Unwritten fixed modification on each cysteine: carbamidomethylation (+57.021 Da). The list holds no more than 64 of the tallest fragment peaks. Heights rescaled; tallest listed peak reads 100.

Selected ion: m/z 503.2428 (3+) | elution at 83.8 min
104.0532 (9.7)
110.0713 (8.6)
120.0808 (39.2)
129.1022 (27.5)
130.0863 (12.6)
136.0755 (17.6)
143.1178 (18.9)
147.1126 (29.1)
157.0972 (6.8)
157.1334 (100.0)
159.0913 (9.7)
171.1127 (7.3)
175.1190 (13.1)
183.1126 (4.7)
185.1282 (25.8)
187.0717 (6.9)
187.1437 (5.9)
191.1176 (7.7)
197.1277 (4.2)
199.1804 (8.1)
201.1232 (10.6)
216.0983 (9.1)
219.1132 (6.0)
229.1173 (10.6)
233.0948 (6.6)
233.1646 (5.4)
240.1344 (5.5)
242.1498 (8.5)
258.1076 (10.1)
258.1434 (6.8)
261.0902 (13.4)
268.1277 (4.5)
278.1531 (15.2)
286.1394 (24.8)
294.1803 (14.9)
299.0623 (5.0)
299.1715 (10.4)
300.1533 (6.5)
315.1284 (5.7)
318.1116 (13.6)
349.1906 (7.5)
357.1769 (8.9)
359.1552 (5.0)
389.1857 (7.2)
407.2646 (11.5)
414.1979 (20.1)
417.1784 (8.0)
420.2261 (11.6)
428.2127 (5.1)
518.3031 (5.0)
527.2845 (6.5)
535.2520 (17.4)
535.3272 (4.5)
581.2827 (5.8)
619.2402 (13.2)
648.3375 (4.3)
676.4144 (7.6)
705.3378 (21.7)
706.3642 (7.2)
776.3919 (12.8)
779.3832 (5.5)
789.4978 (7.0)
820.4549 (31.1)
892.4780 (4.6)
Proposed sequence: MEGVSDIAGIDAAMK
Certainty: 99%
PTMs: none | Molecular formula: C62H106N16O23S2 | Monoisotopic mass: 1506.7058 Da | Explained intensity: 35% | Backbone bonds with an ion: 11 of 14 | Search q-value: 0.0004 | Neutral mass: 1506.707 Da
Ion assignments:
104.0532 → immonium M
129.1022 → y1-H2O
130.0863 → y1-NH3
147.1126 → y1
233.0948 → a2
242.1498 → int. IAG
258.1076 → int. DAA
261.0902 → b2
268.1277 → y5 2+
278.1531 → y2
286.1394 → int. EGV
300.1533 → int. DIA
318.1116 → b3
349.1906 → y3
357.1769 → int. DIAG
359.1552 → int. GVSD
389.1857 → a4
417.1784 → b4
420.2261 → y4
535.2520 → y5
619.2402 → b6
648.3375 → y6
776.3919 → y8

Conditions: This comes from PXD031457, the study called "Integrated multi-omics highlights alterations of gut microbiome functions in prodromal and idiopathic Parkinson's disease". Conditions of this sample: organism: human gut metagenome; material: feces. Proteolytic enzyme: trypsin. MS instrument: Q Exactive HF.